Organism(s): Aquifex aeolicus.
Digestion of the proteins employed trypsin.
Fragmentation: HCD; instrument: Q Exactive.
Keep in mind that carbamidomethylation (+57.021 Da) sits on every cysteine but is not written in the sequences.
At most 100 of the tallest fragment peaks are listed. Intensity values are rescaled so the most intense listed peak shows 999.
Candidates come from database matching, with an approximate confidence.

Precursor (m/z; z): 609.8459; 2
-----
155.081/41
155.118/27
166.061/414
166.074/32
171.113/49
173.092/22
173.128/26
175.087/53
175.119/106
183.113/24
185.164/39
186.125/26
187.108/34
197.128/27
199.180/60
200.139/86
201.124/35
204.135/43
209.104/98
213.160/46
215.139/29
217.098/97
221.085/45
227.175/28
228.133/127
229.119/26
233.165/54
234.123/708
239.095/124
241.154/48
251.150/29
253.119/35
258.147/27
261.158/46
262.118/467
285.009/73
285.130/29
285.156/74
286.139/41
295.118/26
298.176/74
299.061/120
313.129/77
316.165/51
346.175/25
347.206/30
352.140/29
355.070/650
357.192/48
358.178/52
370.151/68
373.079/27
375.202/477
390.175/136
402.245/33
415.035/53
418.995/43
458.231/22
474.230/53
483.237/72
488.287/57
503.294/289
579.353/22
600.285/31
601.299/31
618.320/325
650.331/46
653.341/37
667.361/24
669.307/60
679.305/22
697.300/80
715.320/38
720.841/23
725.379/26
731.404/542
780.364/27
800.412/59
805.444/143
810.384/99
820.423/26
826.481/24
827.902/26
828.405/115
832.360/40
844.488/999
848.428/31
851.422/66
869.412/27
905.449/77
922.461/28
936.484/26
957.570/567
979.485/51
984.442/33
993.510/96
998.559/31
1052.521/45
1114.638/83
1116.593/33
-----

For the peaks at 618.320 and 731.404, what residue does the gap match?
The two peaks differ by 113.084; this matches leucine or isoleucine (L/I), residue mass 113.084.

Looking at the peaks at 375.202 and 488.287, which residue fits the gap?
A gap of 113.085 fits leucine or isoleucine (L/I), residue mass 113.084.

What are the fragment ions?
internal TA-H2O at 155.081 | internal TA at 173.092 | y1 at 175.119 | internal IL-CO at 199.180 | internal ID-CO at 201.124 | internal IL at 227.175 | internal AGV at 228.133 | internal ID at 229.119 | internal FI-CO at 233.165 | a2 at 234.123 | internal FI at 261.158 | b2 at 262.118 | a3 at 347.206 | b3-H2O at 357.192 | b3-NH3 at 358.178 | b3 at 375.202 | y4 at 402.245 | b4 at 488.287 | y5 at 503.294 | y6-NH3 at 601.299 | y6 at 618.320 | y7 at 731.404 | b7-NH3 at 800.412 | y8-H2O at 826.481 | y8 at 844.488 | y9 at 957.570

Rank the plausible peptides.
NFILIDTAGVR
Est. probability: 0.99